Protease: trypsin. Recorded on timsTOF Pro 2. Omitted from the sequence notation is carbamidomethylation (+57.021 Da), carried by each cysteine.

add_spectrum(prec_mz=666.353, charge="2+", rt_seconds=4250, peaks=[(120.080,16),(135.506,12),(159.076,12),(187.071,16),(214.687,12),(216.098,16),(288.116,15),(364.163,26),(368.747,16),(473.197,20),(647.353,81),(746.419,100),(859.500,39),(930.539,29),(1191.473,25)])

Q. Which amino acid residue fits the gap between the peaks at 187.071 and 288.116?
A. Measured gap 101.045 versus residue mass 101.048: a match to threonine (T).

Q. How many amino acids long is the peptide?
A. It has 13 residues.

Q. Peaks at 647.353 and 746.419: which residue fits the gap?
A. For a gap of 99.066, the match is valine (V), with residue mass 99.068.

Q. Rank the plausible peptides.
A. DATNAIVGLIGCK
How sure: high

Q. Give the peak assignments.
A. 364.163 is y3; 647.353 is y6; 746.419 is y7; 859.500 is y8; 930.539 is y9; 187.071 is b2; 288.116 is b3; 473.197 is b5; 159.076 is a2; 216.098 is internal TN

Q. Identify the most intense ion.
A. m/z 746.419 is due to y7, that is, the last 7 residues (VGLIGCK), charge 1+.

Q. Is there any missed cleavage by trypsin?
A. Zero missed sites.

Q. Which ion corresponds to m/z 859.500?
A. mz=859.500; ion=y8; description=the last 8 residues (IVGLIGCK), charge 1+